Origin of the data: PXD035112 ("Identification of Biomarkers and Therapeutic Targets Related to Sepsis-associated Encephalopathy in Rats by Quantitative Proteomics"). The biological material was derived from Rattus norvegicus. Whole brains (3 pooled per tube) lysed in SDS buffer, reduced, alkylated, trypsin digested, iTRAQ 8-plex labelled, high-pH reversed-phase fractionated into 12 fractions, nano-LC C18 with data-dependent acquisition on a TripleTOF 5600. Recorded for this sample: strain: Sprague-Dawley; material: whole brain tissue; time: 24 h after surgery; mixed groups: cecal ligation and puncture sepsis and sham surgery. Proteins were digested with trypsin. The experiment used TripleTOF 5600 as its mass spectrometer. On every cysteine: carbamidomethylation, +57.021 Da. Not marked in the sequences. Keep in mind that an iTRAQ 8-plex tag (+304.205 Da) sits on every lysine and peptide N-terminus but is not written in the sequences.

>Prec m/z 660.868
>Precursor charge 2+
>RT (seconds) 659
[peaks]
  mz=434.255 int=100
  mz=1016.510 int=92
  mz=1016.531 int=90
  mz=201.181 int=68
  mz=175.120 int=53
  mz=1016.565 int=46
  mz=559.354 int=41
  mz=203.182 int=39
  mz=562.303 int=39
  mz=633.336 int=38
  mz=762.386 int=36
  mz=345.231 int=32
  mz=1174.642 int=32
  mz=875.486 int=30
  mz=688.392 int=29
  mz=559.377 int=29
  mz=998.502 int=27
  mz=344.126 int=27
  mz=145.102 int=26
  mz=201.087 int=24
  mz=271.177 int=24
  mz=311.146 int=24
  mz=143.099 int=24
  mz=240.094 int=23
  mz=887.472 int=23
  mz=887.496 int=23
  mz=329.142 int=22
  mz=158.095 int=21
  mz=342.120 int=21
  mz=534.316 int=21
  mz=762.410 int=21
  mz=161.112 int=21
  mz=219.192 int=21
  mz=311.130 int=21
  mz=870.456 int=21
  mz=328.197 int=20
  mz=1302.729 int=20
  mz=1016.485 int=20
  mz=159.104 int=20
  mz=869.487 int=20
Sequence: EQAELTGIR (prob. 99%)
PTMs: only the fixed ones
Bonds covered: 7 of 8
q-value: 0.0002
From protein: Serine/threonine-protein phosphatase PGAM5, mitochondrial (Pgam5, Q562B5)
Taxon: Rattus norvegicus
Peak labels: y1-NH3 158.10; y1 175.12; internal-AE 201.09; y2-NH3 271.18; y3-NH3 328.20; y3 345.23; b1 434.26; a2 534.32; y5 559.35; b2 562.30; y6 688.39; b4 762.39; y8-H2O 869.49; y8-NH3 870.46; b5 875.49; y8 887.50; b7-NH3 1016.51